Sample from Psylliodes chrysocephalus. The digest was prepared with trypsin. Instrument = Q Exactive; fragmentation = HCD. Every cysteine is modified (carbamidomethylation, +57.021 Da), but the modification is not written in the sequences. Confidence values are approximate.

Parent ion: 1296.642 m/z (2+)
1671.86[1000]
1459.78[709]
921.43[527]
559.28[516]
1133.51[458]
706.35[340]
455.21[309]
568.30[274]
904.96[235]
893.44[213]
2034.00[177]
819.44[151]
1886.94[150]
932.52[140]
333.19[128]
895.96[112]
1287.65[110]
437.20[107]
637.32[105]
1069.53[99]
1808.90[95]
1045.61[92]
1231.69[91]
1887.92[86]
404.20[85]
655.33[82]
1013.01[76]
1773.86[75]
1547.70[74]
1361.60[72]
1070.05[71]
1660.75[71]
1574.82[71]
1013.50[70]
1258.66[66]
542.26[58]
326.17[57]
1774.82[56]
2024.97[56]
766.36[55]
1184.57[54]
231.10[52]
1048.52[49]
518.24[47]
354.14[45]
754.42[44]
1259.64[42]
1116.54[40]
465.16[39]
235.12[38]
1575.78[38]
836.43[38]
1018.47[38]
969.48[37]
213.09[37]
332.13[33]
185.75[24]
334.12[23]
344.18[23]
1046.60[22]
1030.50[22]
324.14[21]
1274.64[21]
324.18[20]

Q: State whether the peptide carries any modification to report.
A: Yes. Modification(s): cyclisation to pyroglutamate on the N-terminus.

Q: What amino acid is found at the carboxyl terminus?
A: Arginine [R].

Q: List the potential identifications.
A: [-17.0265]-QITELSEHPDPMWLLLFPEGTR, probability 99%

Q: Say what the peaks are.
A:
y3 +GTR	333.19
y5 +PE	559.28
y6 +F	706.35
y7 +L	819.44
y8 +L	932.52
y9 +L	1045.61
y10 +W	1231.69
y12 +PM	1459.78
y13 +D	1574.82
y14 +P	1671.86
y14++	836.43
y15 +H	1808.90
y15++	904.96
y16++ +E	969.48
y17 +S	2024.97
y17++	1013.01
y18++ +L	1069.53
y20++ +TE	1184.57
b3 +[-17.0265]-QIT	326.17
b4 +E	455.21
b5 +L	568.30
b6 +S	655.33
b8 +EH	921.43
b9 +P	1018.47
b10 +D	1133.51
b12 +PM	1361.60
b13 +W	1547.70
b14 +L	1660.75
b15 +L	1773.86
b16 +L	1886.94
b17 +F	2034.00
y5-NH3	542.26
y15-H2O++	895.96
b4-H2O	437.20
b6-H2O	637.32
b7-H2O	766.36
a8	893.44
precursor-H2O++	1287.65
internal PD	213.09
internal TE	231.10
internal HP	235.12
internal ITE	344.18
internal SEH	354.14

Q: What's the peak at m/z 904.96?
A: That's y15++ at m/z 904.96, in other words the last 15 residues (HPDPMWLLLFPEGTR), charge 2+.

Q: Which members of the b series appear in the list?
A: b3, b4, b5, b6, b8, b9, b10, b12, b13, b14, b15, b16 and b17.

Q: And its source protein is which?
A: Phospholipid/glycerol acyltransferase domain-containing protein (PSYICH_LOCUS5858, A0A9P0GCU9), residues 161 to 182.